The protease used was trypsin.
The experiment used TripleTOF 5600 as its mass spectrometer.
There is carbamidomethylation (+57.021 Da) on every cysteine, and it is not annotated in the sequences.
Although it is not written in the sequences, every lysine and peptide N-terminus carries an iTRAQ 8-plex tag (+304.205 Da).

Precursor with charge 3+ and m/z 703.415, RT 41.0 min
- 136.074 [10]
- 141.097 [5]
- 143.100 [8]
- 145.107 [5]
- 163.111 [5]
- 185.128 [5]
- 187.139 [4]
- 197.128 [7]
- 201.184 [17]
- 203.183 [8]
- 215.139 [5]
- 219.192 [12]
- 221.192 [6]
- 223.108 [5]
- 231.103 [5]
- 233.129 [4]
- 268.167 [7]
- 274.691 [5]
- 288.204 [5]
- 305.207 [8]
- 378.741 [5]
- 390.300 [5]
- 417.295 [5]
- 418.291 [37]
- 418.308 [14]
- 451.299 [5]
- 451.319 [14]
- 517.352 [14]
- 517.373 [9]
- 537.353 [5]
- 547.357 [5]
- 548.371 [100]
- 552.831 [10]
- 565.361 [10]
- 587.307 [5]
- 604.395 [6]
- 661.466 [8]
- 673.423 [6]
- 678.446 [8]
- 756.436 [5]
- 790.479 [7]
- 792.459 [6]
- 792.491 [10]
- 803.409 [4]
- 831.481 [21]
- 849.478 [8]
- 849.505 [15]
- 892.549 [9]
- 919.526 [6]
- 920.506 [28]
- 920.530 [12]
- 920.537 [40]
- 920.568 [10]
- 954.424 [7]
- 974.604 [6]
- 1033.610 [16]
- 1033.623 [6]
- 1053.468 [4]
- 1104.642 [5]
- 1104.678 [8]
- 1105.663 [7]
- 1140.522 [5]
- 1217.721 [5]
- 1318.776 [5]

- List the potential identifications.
  IVSSTGALALTEIPK (confidence 99%)

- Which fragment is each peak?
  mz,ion
548.371,y2
920.537,b7
418.291,b1
831.481,b6-H2O
849.505,b6
451.319,y1
792.491,b5
517.373,b2
661.466,y3
197.128,int(LT-H2O)
604.395,b3
673.423,b4-H2O
1033.623,b8
215.139,int(LT)
1104.642,b9
274.691,y2^2
390.300,a1
185.128,int(AL)
1318.776,b11
1217.721,b10